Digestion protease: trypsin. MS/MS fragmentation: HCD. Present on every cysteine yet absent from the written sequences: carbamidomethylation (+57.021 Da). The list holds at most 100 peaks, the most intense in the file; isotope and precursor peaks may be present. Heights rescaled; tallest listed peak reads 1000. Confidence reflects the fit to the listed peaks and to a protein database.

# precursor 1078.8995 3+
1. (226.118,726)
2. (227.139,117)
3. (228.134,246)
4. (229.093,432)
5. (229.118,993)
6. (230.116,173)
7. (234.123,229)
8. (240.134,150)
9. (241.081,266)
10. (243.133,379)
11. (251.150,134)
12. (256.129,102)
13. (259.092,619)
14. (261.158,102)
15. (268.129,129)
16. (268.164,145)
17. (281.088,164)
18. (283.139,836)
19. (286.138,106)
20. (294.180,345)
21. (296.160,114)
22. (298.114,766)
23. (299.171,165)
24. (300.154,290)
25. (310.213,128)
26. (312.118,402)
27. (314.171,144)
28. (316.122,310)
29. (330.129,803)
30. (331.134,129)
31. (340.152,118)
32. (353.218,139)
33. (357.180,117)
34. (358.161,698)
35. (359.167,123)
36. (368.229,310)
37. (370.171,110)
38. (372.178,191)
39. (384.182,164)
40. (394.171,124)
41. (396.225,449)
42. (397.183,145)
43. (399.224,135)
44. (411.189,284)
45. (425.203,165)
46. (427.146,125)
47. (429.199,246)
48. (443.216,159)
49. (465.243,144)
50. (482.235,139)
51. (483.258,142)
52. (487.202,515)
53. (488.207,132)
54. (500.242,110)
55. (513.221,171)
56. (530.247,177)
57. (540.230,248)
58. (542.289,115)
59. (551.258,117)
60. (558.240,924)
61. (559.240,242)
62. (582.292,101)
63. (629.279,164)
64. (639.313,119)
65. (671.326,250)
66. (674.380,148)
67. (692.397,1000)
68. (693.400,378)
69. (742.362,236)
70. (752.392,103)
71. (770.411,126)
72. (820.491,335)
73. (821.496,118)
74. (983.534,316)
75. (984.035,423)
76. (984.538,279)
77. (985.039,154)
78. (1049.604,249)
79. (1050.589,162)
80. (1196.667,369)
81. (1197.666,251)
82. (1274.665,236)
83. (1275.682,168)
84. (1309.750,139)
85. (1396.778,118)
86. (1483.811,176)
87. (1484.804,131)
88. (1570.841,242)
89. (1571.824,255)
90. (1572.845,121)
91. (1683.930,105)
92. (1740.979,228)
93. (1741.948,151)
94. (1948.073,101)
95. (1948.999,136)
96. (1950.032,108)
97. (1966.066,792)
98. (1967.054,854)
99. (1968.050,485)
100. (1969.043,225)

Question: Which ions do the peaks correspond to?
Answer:
ion	m/z
y2 +FK	294.180
y6	692.397
y7 +K	820.491
y9 +TQ	1049.604
y10 +F	1196.667
y11 +I	1309.750
y12 +S	1396.778
y13 +S	1483.811
y14 +S	1570.841
y15 +L	1683.930
y18 +PQG	1966.066
y18++	983.534
b2 +DL	229.118
b3 +E	358.161
b4 +E	487.202
b5 +A	558.240
b6 +I	671.326
b7 +A	742.362
y6-H2O	674.380
b3-H2O	340.152
b5-H2O	540.230
a5	530.247
internal PST-H2O	268.129
internal PQG	283.139
internal PST	286.138
internal EAI-H2O	296.160
internal NNS-H2O	298.114
internal ALN	299.171
internal EEA-H2O	312.118
internal EAI	314.171
internal NNS	316.122
internal EEA	330.129
internal LEE	372.178
internal PQGL	396.225
internal PSTI	399.224
internal LEEA	443.216
internal PQGLS	483.258
internal EEA iso1	331.134
b3 iso1	359.167
b4 iso1	488.207
b5 iso1	559.240
y6 iso1	693.400
y7 iso1	821.496
y18++ iso1	984.035
y18++ iso2	984.538
y18++ iso3	985.039
y10 iso1	1197.666
y13 iso1	1484.804
y18 iso1	1967.054
y18 iso2	1968.050
y18 iso3	1969.043

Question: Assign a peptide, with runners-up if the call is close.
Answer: DLEEAIALNNSVPQGLSSSIFTQKPSTIFK - firm

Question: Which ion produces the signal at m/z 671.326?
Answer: That's b6 at m/z 671.326, in other words the first 6 residues (DLEEAI), charge 1+.

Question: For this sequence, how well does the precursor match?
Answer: The calculated m/z is 1078.9013, so the error is -1.6 ppm.